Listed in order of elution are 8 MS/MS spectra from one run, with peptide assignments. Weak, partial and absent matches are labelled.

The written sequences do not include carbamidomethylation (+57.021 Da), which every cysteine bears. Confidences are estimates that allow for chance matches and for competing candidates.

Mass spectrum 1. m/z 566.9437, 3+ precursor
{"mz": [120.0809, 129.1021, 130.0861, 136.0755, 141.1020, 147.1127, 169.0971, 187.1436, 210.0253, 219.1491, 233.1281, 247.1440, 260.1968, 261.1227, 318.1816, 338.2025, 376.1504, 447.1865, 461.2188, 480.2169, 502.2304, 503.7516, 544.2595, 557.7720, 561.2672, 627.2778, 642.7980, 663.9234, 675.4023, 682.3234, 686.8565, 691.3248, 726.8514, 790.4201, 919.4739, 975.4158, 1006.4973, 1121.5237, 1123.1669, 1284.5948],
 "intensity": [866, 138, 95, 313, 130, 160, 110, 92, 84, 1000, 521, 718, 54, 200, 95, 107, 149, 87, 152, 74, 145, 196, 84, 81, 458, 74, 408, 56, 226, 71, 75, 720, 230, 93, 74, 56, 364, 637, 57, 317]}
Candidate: VFAPYN(+0.98)SEDARGMIK
Estimated confidence: very high, 99%
Fragment assignments: imm(F) (120.0809) | y1-H2O (129.1021) | y1-NH3 (130.0861) | imm(Y) (136.0755) | AP-CO internal (141.1020) | y1 (147.1127) | AP internal (169.0971) | a2 (219.1491) | PY-CO internal (233.1281) | b2 (247.1440) | y2 (260.1968) | PY internal (261.1227) | b3 (318.1816) | y6²⁺ (338.2025) | PYN(+0.98) internal (376.1504) | APYN(+0.98) internal (447.1865) | y12³⁺ (461.2188) | y9²⁺ (503.7516) | y10²⁺ (561.2672) | y11²⁺ (642.7980) | y6 (675.4023) | y12-H2O²⁺ (682.3234) | y12²⁺ (691.3248) | y7 (790.4201) | y8 (919.4739) | y9 (1006.4973) | y10 (1121.5237) | y11 (1284.5948)

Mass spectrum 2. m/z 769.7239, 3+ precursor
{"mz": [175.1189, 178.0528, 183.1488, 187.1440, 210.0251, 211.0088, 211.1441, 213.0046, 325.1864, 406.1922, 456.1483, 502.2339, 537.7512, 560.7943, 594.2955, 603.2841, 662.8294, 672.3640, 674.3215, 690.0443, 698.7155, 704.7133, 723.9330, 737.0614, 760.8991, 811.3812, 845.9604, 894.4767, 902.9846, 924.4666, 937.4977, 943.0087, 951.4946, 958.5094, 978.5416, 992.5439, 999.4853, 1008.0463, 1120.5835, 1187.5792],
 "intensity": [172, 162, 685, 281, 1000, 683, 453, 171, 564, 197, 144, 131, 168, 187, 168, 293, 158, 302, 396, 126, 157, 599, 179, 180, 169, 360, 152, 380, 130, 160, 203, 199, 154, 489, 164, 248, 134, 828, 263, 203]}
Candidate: FGNDPVLHTALPVIHAGQNER with a sodium ion in place of a proton (+21.982 Da); the site is not settled
Estimated confidence: low, 40%
Fragment assignments: y1 (175.1189) | y7²⁺ (406.1922) | b4 (456.1483) | b9²⁺ (502.2339) | b10²⁺ (537.7512) | y10²⁺ (560.7943) | b11²⁺ (594.2955) | y5 (603.2841) | y6 (674.3215) | y7 (811.3812) | y8 (924.4666) | y10 (1120.5835) | b11 (1187.5792)

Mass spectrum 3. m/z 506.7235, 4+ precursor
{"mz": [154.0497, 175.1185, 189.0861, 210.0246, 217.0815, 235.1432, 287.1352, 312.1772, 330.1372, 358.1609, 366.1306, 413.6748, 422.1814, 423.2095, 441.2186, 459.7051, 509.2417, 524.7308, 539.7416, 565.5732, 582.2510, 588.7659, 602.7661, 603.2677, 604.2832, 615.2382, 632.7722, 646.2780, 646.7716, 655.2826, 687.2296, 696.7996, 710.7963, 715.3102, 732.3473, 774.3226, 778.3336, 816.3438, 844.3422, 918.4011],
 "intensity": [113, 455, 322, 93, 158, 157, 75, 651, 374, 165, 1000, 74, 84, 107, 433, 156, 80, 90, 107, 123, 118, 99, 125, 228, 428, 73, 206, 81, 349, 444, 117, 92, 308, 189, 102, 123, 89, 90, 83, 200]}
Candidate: SELFTDIYVGEQYEHR and a calcium ion in place of two protons (+37.947 Da), position not fixed by the fragments
Estimated confidence: high, 90%
Fragment assignments: y1 (175.1185) | a2 (189.0861) | b2 (217.0815) | y2 (312.1772) | y5-NH3²⁺ (358.1609) | y3-H2O (423.2095) | y3 (441.2186) | y7²⁺ (459.7051) | y8²⁺ (509.2417) | y13³⁺ (565.5732) | y14³⁺ (603.2677) | y4 (604.2832) | y15³⁺ (646.2780) | y5-NH3 (715.3102) | y5 (732.3473) | y12²⁺ (774.3226) | a7 (816.3438) | b7 (844.3422) | y7 (918.4011)

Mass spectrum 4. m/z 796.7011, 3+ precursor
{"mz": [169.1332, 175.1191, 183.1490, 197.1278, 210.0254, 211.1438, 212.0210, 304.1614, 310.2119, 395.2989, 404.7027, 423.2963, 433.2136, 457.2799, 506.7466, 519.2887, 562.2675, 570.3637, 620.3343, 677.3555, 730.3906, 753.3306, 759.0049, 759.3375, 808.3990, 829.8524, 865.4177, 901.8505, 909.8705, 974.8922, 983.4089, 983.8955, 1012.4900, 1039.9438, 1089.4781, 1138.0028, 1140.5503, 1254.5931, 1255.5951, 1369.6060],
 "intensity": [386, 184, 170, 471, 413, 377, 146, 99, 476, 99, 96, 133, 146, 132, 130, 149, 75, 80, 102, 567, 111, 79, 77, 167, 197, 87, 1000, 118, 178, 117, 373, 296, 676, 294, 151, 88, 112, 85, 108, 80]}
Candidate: IPVIFCCEN(+0.98)NQFGMGTSKER
Estimated confidence: moderate, 75%
Other possibilities: IPVIFCCENN(+0.98)QFGMGTSKER (very low, 25%)
Fragment assignments, assuming the first: PV-CO internal (169.1332) | y1 (175.1191) | a2 (183.1490) | PV internal (197.1278) | b2 (211.1438) | y2 (304.1614) | b3 (310.2119) | a4 (395.2989) | y7²⁺ (404.7027) | b4 (423.2963) | y8²⁺ (433.2136) | PVIF internal (457.2799) | y9²⁺ (506.7466) | y4 (519.2887) | y10-NH3²⁺ (562.2675) | b5 (570.3637) | y5 (620.3343) | y6 (677.3555) | b6 (730.3906) | y19³⁺ (759.0049) | y19³⁺ iso1 (759.3375) | y7 (808.3990) | y14²⁺ (829.8524) | y8 (865.4177) | y15²⁺ (909.8705) | y16-NH3²⁺ (974.8922) | y16²⁺ (983.4089) | y9 (1012.4900) | y17²⁺ (1039.9438) | y18²⁺ (1089.4781) | y19²⁺ (1138.0028) | y10 (1140.5503) | y11 (1254.5931) | y11 iso1 (1255.5951) | y12 (1369.6060)

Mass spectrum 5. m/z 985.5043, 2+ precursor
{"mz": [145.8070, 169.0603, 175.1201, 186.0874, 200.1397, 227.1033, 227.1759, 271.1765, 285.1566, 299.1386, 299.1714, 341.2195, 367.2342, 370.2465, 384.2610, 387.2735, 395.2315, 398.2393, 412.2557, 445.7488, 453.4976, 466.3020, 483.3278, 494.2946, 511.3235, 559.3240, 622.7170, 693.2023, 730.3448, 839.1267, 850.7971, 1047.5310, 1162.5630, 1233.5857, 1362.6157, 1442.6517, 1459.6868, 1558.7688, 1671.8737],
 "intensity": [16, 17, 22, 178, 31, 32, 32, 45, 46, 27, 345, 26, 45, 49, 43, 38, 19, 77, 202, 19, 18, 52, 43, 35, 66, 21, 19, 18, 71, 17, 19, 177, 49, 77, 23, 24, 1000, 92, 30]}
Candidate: ANILVPEAN(+0.98)SSWQGDVIR
Estimated confidence: very high, 98%
Fragment assignments: b2-NH3 (169.0603) | y1 (175.1201) | b2 (186.0874) | PE internal (227.1033) | IL internal (227.1759) | a3 (271.1765) | b3 (299.1714) | NIL internal (341.2195) | y3-NH3 (370.2465) | a4 (384.2610) | y3 (387.2735) | b4-NH3 (395.2315) | b4 (412.2557) | a5 (483.3278) | b5-NH3 (494.2946) | b5 (511.3235) | y5 (559.3240) | y13²⁺ (730.3448) | y9 (1047.5310) | y10 (1162.5630) | y11 (1233.5857) | y12 (1362.6157) | y13-NH3 (1442.6517) | y13 (1459.6868) | y14 (1558.7688)

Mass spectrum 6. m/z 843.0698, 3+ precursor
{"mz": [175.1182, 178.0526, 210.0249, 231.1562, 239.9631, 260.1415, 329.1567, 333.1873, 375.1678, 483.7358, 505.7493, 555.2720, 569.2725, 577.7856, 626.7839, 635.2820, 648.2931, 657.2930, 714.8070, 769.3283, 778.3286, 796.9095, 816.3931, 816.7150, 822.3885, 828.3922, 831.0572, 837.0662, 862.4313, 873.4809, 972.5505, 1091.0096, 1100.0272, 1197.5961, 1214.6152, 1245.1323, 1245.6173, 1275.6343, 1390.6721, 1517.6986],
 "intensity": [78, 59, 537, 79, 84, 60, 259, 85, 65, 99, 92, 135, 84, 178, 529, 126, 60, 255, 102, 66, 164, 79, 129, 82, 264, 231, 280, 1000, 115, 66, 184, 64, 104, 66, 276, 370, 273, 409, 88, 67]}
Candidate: RGDYIPGLQVDGMDVLAVQEGTR and a calcium ion in place of two protons (+37.947 Da), position not fixed by the fragments
Estimated confidence: low, 40%
Fragment assignments: y1 (175.1182) | b3 (329.1567) | y3 (333.1873) | b11²⁺ (626.7839) | y13²⁺ (714.8070) | b14-H2O²⁺ (769.3283) | b14²⁺ (778.3286) | prec-H2O³⁺ (837.0662) | y8 (873.4809) | y9 (972.5505) | y20-H2O²⁺ (1091.0096) | y20²⁺ (1100.0272) | y12 (1275.6343)

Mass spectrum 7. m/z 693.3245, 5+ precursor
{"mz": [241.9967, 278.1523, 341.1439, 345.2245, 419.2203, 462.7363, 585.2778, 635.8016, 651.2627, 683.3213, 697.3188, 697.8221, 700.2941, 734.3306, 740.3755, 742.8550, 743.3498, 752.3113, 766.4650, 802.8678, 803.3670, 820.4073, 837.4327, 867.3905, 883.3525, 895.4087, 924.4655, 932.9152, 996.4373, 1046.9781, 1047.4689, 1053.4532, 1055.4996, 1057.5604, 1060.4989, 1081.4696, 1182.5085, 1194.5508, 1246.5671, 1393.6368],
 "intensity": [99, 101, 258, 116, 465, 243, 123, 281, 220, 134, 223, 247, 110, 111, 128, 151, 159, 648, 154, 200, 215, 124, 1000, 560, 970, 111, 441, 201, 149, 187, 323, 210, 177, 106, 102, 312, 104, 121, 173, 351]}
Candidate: AMEKEREWWFPNEMLDVTNMSPGSNHGLR selected as M+1
Estimated confidence: very high, 99%
Fragment assignments: PNE internal (341.1439) | y3 (345.2245) | y8²⁺ (419.2203) | y9²⁺ (462.7363) | y11²⁺ (585.2778) | y12²⁺ (635.8016) | b10²⁺ (697.3188) | b10²⁺ iso1 (697.8221) | PNEMLD internal (700.2941) | y14-NH3²⁺ (734.3306) | y7 (740.3755) | y14²⁺ (742.8550) | y14²⁺ iso1 (743.3498) | b12²⁺ (802.8678) | b12²⁺ iso1 (803.3670) | y8-NH3 (820.4073) | y8 (837.4327) | b13²⁺ (867.3905) | y9 (924.4655) | b14²⁺ (932.9152) | y10 (1055.4996) | b9 (1246.5671) | b10 (1393.6368)

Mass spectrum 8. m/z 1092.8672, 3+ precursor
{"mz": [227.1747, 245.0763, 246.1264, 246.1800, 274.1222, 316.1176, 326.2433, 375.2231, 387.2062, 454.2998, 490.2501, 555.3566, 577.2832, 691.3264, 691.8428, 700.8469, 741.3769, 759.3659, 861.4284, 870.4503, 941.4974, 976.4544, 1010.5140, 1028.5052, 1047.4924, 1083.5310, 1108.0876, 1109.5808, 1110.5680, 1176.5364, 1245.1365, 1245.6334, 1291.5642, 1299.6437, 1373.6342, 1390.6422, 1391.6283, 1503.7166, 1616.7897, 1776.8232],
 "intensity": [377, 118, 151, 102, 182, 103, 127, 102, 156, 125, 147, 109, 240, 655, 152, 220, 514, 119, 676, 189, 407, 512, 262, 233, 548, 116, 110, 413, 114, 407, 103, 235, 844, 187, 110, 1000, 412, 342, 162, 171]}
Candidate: IIVQTGEEASVGDTVCLIVDEADGINSDEVK selected as M+1
Estimated confidence: low, 50%
Other possibilities: ILVQTGEEASVGDTVCLIVDEADGINSDEVK selected as M+1 (low, 50%)
Fragment assignments, assuming the first: b2 (227.1747) | DE internal (245.0763) | CL-CO internal (246.1264) | y2 (246.1800) | CL internal (274.1222) | b3 (326.2433) | y3 (375.2231) | CLI internal (387.2062) | b4 (454.2998) | y4 (490.2501) | b5 (555.3566) | y5 (577.2832) | y6 (691.3264) | y8 (861.4284) | b8 (870.4503) | b9 (941.4974) | y9 (976.4544) | b10-H2O (1010.5140) | y10 (1047.4924) | b11-H2O (1109.5808) | b11-NH3 (1110.5680) | y11 (1176.5364) | y12 (1291.5642) | b13 (1299.6437) | y13 (1390.6422) | y14 (1503.7166) | y15 (1616.7897) | y16 (1776.8232)

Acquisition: Organisms in this study: Leishmania tarentolae and Trypanosoma cruzi cruzi. The protease used was trypsin. The mass spectrometer used for acquisition was Q Exactive.